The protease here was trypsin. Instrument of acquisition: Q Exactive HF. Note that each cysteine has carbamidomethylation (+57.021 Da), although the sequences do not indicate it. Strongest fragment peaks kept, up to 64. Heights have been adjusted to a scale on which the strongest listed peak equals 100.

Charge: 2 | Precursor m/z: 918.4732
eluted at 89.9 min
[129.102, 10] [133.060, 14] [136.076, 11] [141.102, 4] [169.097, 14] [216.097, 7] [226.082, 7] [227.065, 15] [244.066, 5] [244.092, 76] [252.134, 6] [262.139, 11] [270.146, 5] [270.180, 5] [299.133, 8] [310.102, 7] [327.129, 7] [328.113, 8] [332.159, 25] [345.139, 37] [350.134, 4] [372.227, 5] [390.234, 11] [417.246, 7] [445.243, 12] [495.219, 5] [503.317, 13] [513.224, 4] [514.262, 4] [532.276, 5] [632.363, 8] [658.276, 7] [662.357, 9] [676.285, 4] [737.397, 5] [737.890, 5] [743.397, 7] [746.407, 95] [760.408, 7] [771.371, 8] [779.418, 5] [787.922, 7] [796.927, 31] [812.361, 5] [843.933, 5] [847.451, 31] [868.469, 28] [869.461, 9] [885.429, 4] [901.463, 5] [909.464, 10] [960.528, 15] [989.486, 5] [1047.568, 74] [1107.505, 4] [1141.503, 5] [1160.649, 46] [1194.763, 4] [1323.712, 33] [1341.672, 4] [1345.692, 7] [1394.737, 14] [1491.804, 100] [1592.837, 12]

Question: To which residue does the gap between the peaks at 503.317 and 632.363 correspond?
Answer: The residue mass of glutamate (E) is 129.043, which matches the gap of 129.046.

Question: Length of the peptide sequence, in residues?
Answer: 16 residues long.

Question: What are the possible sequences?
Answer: DQTPAYLSLSQELKDK, 99%

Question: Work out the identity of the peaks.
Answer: 1491.804 [y13]; 746.407 [y13^2]; 244.092 [b2]; 1047.568 [y9]; 1160.649 [y10]; 345.139 [b3]; 1323.712 [y11]; 847.451 [y7]; 796.927 [y14^2]; 332.159 [internal-PAY]; 227.065 [b2-17]; 960.528 [y8]; 1394.737 [y12]; 169.097 [internal-PA]; 503.317 [y4]; 1592.837 [y14]; 445.243 [internal-PAYL]; 390.234 [y3]; 262.139 [y2]; 136.076 [imm. Y]; 909.464 [p-18^2]; 129.102 [y1-18]; 662.357 [y11^2]; 328.113 [b3-17]; 632.363 [y5]; 771.371 [b7-18]; 216.097 [a2]; 743.397 [y6-17]; 226.082 [b2-18]; 658.276 [b6-18]; 327.129 [b3-18]; 760.408 [y6]; 252.134 [internal-TPA-18]; 270.146 [internal-TPA]; 989.486 [b9]; 495.219 [b5-18]; 372.227 [y3-18]; 737.890 [y13-17^2]; 532.276 [internal-PAYLS]; 737.397 [y13-18^2]; 676.285 [b6]; 141.102 [internal-PA-28]; 513.224 [b5]

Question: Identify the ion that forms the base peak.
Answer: The identity of the m/z 1491.804 peak is y13: the last 13 residues (PAYLSLSQELKDK), charge 1+.

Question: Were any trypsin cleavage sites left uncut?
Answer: The chain stayed uncut after K14, which makes 1.